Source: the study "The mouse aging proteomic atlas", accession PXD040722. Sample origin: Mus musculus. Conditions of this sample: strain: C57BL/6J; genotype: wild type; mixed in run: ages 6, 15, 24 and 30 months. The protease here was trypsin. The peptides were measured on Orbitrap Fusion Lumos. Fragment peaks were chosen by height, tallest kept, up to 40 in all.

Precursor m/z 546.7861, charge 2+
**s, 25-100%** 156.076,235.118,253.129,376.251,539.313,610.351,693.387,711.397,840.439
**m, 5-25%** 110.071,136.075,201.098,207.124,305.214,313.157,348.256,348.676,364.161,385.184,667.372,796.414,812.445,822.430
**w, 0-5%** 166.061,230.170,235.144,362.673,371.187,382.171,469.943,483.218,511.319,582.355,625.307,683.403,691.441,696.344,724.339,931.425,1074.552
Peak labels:
mz,ion
156.08,y1
253.13,y2
382.17,y3
483.22,y4
376.25,b1
539.31,b2
610.35,b3
711.40,b4
840.44,b5
235.12,y2-H2O
364.16,y3-H2O
693.39,b4-H2O
822.43,b5-H2O
348.26,a1
511.32,a2
582.36,a3
683.40,a4
812.45,a5
110.07,Imm-H
136.08,Imm-Y
305.21,tag ion
What it could be: {"[TMTpro]-AYATEPH": "near certain, 99%"}
Molecular formula: C43[13C]7H74N10[15N]2O15; Monoisotopic mass: 1091.5572 Da; Mass error: +0.4 ppm; Intensity explained: 86%; Bonds covered: 6 of 6; From protein: Troponin I, cardiac muscle (Tnni3, P48787); Protein positions: 29-35; Taxon: Mus musculus; Order not shown by the fragments: none